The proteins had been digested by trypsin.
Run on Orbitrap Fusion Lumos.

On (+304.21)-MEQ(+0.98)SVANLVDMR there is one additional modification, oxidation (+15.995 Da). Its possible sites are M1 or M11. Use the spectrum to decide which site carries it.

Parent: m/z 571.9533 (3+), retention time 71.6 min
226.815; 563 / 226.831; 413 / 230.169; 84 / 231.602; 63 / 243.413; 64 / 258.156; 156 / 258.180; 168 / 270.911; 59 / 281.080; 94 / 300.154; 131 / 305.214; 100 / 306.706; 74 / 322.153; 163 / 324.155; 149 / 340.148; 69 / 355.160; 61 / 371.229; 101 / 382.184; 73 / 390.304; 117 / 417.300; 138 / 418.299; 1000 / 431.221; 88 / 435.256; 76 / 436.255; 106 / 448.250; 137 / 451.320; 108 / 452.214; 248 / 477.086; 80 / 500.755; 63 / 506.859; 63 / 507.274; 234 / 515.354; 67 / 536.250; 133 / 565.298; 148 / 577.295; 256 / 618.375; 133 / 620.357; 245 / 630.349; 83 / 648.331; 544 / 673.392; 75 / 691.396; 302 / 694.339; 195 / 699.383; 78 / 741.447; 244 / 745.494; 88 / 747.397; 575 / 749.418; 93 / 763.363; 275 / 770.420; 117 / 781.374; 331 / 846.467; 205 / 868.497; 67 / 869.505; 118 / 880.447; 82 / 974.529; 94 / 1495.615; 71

(+304.21)-MEQ(+0.98)SVANLVDM(+15.99)R, with M11 as the site. b3 at 694.339, y6 at 763.363 and b4 at 781.374 can be matched with the modification on M11, but not with it on M1.

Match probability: 99%
Peak labels: 322.153 [y2]; 536.250 [y4]; 763.363 [y6]; 382.184 [y6^2]; 436.255 [b1]; 565.298 [b2]; 694.339 [b3]; 781.374 [b4]; 880.447 [b5]; 258.156 [y2-64]; 699.383 [y6-64]; 770.420 [y7-64]; 305.214 [intact tag]